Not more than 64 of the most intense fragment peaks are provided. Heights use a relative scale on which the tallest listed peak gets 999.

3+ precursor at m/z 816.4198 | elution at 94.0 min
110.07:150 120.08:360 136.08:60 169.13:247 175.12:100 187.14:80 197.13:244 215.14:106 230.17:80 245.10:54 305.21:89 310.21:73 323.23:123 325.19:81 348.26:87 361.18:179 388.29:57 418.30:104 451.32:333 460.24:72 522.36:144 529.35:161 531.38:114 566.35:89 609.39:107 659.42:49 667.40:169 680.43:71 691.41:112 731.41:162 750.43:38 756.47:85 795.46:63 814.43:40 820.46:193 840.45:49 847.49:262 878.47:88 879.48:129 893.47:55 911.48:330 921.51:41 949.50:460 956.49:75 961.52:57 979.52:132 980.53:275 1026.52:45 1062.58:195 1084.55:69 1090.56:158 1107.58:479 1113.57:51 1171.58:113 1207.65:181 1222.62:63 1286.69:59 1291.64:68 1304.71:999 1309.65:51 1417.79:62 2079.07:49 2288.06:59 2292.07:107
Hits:
1. [TMTpro]-LLC[Carbamidomethyl]EELC[Carbamidomethyl]SLNPM[Oxidation]TDK[TMTpro]: 0.99
PTMs: a TMTpro tag on the N-terminus, carbamidomethylation on C3, carbamidomethylation on C7, oxidation on M12 and a TMTpro tag on K15; Chemical formula: C91[13C]14H177N21[15N]4O34S3; Monoisotopic mass: 2446.2403 Da; Precursor error: -1.1 ppm; Explained intensity: 32%; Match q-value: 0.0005; Protein match: DIS3-like exonuclease 2 (Dis3l2, A0A0G2K6W6); Measured neutral mass: 2446.238 Da
Identified fragments:
110.07 150 n/a
120.08 360 n/a
136.08 60 n/a
169.13 247 n/a
175.12 100 n/a
187.14 80 n/a
197.13 244 n/a
215.14 106 n/a
230.17 80 n/a
245.10 54 n/a
305.21 89 whole tag
310.21 73 n/a
323.23 123 n/a
325.19 81 int LNP
348.26 87 n/a
361.18 179 n/a
388.29 57 n/a
418.30 104 b1
451.32 333 y1
460.24 72 n/a
522.36 144 n/a
529.35 161 n/a
531.38 114 b2
566.35 89 y2
609.39 107 n/a
659.42 49 n/a
667.40 169 y3
680.43 71 n/a
691.41 112 b3
731.41 162 n/a
750.43 38 y4-64
756.47 85 n/a
795.46 63 n/a
814.43 40 y4
820.46 193 b4
840.45 49 n/a
847.49 262 y5-64
878.47 88 n/a
879.48 129 n/a
893.47 55 y5-18
911.48 330 y5
921.51 41 a5
949.50 460 b5
956.49 75 n/a
961.52 57 n/a
979.52 132 n/a
980.53 275 n/a
1026.52 45 n/a
1062.58 195 b6
1084.55 69 n/a
1090.56 158 n/a
1107.58 479 n/a
1113.57 51 n/a
1171.58 113 n/a
1207.65 181 n/a
1222.62 63 b7
1286.69 59 n/a
1291.64 68 b8-18
1304.71 999 n/a
1309.65 51 b8
1417.79 62 n/a
2079.07 49 n/a
2288.06 59 n/a
2292.07 107 n/a

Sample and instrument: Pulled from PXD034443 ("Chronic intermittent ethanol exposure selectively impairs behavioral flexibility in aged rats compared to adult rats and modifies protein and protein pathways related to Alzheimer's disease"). The origin of the sample is Rattus norvegicus. Recorded for this sample: material: hippocampus; time: young adult (8 weeks old at start); tmt mix: ethanol gavage and water gavage rats; fraction: 2. The protease used was trypsin. The peptides were measured on Q Exactive HF.